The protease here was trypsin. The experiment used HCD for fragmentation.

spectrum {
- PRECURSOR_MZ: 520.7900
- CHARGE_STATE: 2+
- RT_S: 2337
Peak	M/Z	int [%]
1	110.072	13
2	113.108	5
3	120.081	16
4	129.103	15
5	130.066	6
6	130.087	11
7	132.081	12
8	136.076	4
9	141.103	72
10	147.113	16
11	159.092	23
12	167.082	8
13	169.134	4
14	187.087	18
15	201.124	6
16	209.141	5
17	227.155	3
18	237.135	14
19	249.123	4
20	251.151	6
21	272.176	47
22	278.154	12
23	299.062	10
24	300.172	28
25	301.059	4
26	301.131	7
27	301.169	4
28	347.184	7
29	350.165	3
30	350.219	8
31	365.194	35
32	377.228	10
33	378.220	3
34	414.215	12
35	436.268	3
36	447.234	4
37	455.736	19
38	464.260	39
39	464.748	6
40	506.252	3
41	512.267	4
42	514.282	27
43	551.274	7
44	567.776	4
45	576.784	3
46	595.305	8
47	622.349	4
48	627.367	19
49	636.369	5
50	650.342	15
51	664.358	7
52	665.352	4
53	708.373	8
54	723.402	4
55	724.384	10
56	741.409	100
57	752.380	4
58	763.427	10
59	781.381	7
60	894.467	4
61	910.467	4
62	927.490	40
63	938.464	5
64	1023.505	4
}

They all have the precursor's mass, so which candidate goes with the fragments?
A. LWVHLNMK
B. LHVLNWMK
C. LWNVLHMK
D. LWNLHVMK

D, namely LWNLHVMK.

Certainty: very strong
Identified fragments:
* 147.11 = y1+
* 278.15 = y2+
* 514.28 = y4+
* 627.37 = y5+
* 741.41 = y6+
* 927.49 = y7+
* 300.17 = b2+
* 414.22 = b3+
* 664.36 = b5+
* 763.43 = b6+
* 894.47 = b7+
* 129.10 = y1-H2O+
* 130.09 = y1-NH3+
* 724.38 = y6-NH3+
* 910.47 = y7-NH3+
* 455.74 = y7-NH3++
* 272.18 = a2+
* 209.14 = internal HV-CO
* 237.14 = internal HV
* 251.15 = internal LH
* 301.13 = internal WN
* 350.22 = internal LHV
* 365.19 = internal NLH
* 464.26 = internal NLHV
* 551.27 = internal WNLH
* 110.07 = imm. H
* 159.09 = imm. W